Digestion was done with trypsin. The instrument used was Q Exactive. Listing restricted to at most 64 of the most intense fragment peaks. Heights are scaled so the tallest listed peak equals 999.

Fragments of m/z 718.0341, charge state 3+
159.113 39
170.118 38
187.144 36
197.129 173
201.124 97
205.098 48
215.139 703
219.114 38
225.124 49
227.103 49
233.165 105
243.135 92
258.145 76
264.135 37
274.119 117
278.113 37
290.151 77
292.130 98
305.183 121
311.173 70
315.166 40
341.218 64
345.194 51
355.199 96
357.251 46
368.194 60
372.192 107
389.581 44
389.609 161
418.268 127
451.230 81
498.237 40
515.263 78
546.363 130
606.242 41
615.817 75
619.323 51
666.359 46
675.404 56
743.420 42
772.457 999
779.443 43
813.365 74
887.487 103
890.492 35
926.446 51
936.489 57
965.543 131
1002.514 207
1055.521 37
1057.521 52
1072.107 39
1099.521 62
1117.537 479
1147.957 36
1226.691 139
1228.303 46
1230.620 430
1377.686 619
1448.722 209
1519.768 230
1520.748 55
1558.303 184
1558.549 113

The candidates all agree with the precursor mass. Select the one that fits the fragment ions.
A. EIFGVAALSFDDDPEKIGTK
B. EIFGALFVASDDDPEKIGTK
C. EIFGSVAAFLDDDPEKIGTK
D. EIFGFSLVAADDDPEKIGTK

Best fit: C

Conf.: 0.99
Labelled peaks: 305.183 [y(3)+], 418.268 [y(4)+], 546.363 [y(5)+], 675.404 [y(6)+], 772.457 [y(7)+], 887.487 [y(8)+], 1002.514 [y(9)+], 1117.537 [y(10)+], 1230.620 [y(11)+], 615.817 [y(11)++], 1377.686 [y(12)+], 1448.722 [y(13)+], 1519.768 [y(14)+], 243.135 [b(2)+], 201.124 [y(4)-NH3++], 1099.521 [y(10)-H2O+], 225.124 [b(2)-H2O+], 372.192 [b(3)-H2O+], 215.139 [a(2)+], 205.098 [internal FG], 219.114 [internal AF], 227.103 [internal PE], 258.145 [internal EK], 274.119 [internal FGS-H2O], 290.151 [internal AAF], 292.130 [internal FGS], 315.166 [internal GSVA], 355.199 [internal PEK]